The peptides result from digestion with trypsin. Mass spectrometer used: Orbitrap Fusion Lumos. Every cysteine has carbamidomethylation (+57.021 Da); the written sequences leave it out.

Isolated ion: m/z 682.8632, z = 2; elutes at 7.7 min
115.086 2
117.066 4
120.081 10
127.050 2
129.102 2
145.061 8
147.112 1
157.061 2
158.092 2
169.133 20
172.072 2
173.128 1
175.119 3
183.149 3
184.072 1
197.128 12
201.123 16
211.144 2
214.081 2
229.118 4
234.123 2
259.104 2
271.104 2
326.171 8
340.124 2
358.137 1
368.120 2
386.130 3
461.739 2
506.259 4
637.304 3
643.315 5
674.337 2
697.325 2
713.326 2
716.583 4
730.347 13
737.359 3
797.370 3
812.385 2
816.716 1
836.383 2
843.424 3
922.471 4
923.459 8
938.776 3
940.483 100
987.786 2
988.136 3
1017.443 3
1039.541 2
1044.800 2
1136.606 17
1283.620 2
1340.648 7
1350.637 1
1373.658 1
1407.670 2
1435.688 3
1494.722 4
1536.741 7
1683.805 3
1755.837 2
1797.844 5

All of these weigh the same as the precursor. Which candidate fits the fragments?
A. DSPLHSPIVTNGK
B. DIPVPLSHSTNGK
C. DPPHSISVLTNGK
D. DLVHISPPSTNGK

Select B (DIPVPLSHSTNGK). Per candidate, the matched b and y ions number 2 for A, 10 for B, 1 for C and 4 for D.

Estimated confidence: very high
Fragment assignments: 129.102: y1-H2O; 147.112: y1; 169.133: PV-CO internal; 172.072: NG internal; 183.149: IP-CO internal; 197.128: PV internal; 201.123: a2; 211.144: IP internal; 229.118: b2; 326.171: b3; 461.739: y9-H2O++; 506.259: y5; 643.315: y6; 713.326: y7-NH3; 730.347: y7; 843.424: y8; 922.471: y9-H2O; 923.459: y9-NH3; 940.483: y9; 1039.541: y10; 1136.606: y11